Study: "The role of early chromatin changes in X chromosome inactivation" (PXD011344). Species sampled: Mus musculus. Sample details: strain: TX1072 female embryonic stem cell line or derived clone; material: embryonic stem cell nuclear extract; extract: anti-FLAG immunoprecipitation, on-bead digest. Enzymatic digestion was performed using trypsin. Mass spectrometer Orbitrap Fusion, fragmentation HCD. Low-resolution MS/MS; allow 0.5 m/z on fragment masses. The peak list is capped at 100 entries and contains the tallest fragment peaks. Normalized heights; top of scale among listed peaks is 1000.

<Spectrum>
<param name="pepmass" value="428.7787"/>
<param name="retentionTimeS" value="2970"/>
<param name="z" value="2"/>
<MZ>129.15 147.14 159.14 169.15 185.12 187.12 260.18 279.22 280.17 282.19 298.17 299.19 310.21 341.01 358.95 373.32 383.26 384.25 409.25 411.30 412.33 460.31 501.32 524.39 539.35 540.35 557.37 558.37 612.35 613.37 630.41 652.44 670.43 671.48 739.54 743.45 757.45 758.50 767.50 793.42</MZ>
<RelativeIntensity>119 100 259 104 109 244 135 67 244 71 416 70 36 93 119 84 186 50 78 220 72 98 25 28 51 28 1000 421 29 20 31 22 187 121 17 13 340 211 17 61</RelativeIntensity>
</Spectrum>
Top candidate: VSIPSLIK
How sure: very strong, 99%
Modified residues: none
Calculated monoisotopic mass: 855.5430 Da
Bonds covered: 7 of 7
Organism: Mus musculus
Order taken from the database: none
Fragment ions: 129.15 -> y1-H2O; 147.14 -> y1; 159.14 -> a2; 169.15 -> b2-H2O; 187.12 -> b2; 260.18 -> y2; 279.22 -> y5++; 282.19 -> b3-H2O; 373.32 -> y3; 460.31 -> y4; 539.35 -> y5-H2O; 557.37 -> y5; 558.37 -> y5 isotope; 652.44 -> y6-H2O; 670.43 -> y6; 739.54 -> y7-H2O; 757.45 -> y7; 758.50 -> y7 isotope